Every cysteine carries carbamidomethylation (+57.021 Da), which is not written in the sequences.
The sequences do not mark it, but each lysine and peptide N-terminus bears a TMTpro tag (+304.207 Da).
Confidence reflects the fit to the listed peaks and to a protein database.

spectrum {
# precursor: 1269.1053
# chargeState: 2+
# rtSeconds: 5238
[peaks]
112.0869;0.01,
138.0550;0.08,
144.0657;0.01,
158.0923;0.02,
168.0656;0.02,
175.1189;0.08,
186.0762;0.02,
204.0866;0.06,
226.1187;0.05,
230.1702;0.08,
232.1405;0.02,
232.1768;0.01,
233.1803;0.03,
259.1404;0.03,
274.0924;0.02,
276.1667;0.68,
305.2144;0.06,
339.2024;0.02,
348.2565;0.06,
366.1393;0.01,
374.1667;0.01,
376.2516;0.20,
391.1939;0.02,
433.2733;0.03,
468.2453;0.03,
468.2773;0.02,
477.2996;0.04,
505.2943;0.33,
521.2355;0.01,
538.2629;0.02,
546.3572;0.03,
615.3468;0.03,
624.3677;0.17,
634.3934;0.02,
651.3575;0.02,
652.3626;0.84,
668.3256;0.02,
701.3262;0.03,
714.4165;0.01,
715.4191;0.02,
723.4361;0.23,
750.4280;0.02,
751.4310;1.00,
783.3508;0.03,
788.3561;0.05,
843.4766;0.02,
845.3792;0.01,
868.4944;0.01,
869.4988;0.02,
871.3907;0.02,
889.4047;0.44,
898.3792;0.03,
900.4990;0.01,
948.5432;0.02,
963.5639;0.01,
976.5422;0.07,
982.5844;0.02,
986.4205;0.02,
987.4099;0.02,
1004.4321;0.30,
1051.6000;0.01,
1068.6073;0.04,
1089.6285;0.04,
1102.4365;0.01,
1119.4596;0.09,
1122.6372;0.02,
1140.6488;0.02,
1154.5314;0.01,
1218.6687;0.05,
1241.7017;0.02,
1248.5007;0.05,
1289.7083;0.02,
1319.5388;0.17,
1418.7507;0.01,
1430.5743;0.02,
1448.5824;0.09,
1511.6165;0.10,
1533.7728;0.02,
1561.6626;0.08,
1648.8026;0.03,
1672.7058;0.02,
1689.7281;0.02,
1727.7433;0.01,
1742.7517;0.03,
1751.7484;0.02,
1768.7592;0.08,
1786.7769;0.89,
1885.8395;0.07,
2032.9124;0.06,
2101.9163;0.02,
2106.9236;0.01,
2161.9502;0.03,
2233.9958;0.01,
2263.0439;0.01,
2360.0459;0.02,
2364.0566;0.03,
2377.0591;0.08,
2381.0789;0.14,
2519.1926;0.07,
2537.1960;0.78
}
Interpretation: AEFVPQLEAEDDTSYFDTR
Certainty: confident
Chemical formula: C106[13C]7H166N24[15N]2O40; Mass error: +1.2 ppm; Matched intensity: 85%; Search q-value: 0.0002; Source protein: non-specific serine/threonine protein kinase (Mast3, A0A8I6A5R8); Position in protein: 684-702; Measured neutral mass: 2536.196 Da; Residues the ladder does not order: none
Ions assigned:
751.4310,b4
1786.7769,y15
652.3626,b3
2537.1960,parent
276.1667,y2
889.4047,y7
505.2943,b2
1004.4321,y8
723.4361,a4
376.2516,b1
624.3677,a3
1319.5388,y11
1119.4596,y9
1448.5824,y12
175.1189,y1
1768.7592,y15-H2O
1561.6626,y13
1885.8395,y16
976.5422,b6
305.2144,whole tag
2032.9124,y17
348.2565,a1
788.3561,y6
1248.5007,y10
1218.6687,b8
226.1187,PQ internal
477.2996,a2
1089.6285,b7
2161.9502,y18
468.2453,PQLE internal
1648.8026,b12
259.1404,y2-NH3
701.3262,y5
1533.7728,b11
987.4099,y8-NH3
1289.7083,b9
1672.7058,y14-NH3
1689.7281,y14
871.3907,y7-H2O
668.3256,PQLEAE internal
339.2024,PQL internal
391.1939,y3
538.2629,y4
158.0923,y1-NH3
1430.5743,y12-H2O
986.4205,y8-H2O
948.5432,a6
1102.4365,y9-NH3
374.1667,y3-NH3
521.2355,y4-NH3
1418.7507,b10
112.0869,immonium R-NH3

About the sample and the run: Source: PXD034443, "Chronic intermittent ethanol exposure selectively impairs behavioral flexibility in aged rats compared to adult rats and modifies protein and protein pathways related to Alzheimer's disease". Organism: Rattus norvegicus. Sample details: material: hippocampus; time: young adult (8 weeks old at start); tmt mix: ethanol gavage and water gavage rats; fraction: 12. Cleaved with trypsin. Mass spectrometer: Q Exactive HF.